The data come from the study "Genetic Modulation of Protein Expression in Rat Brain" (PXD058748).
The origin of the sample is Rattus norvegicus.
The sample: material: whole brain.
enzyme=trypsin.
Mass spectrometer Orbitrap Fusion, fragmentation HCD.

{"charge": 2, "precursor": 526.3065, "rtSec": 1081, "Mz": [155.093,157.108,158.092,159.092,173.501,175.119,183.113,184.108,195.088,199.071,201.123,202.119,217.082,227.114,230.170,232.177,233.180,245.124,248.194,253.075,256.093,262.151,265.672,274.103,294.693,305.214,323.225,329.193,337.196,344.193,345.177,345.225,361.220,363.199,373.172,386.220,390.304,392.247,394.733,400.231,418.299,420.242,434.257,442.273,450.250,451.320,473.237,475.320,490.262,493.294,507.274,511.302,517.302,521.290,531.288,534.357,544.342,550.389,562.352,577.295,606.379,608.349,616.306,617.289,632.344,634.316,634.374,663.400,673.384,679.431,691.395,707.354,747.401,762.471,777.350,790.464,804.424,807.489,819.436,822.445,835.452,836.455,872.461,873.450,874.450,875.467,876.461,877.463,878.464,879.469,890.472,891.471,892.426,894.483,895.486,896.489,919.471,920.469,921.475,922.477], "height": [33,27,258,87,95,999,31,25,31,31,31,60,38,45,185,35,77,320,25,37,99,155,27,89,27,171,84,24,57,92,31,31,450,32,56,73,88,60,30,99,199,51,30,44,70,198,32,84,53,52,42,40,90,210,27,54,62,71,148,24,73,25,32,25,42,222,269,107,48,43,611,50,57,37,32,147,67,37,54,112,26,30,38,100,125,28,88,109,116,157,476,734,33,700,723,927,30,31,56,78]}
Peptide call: [TMTpro]-LGSEVSR, probability 0.99
Mods: a TMTpro tag on the N-terminus; Elemental formula: C38[13C]7H79N11[15N]2O15; Monoisotopic mass: 1050.5994 Da; Error: -0.9 ppm; Explained intensity: 38%; Bonds covered: 6 of 6; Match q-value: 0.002; From protein: RAB11-binding protein RELCH (Relch, A0A8I5ZRA1); Measured neutral mass: 1050.598 Da; Order taken from the database: none
Labelled peaks: 157.108 y1-H2O, 158.092 y1-NH3, 175.119 y1, 245.124 y2-NH3, 256.093 internal-GSE-H2O, 262.151 y2, 274.103 internal-GSE, 305.214 intact tag, 344.193 y3-NH3, 361.220 y3, 373.172 internal-GSEV, 390.304 a1, 418.299 b1, 473.237 y4-NH3, 475.320 b2, 490.262 y4, 517.302 prec-H2O 2+, 534.357 a3, 544.342 b3-H2O, 562.352 b3, 577.295 y5, 616.306 y6-H2O, 617.289 y6-NH3, 634.316 y6, 663.400 a4, 673.384 b4-H2O, 691.395 b4, 762.471 a5, 790.464 b5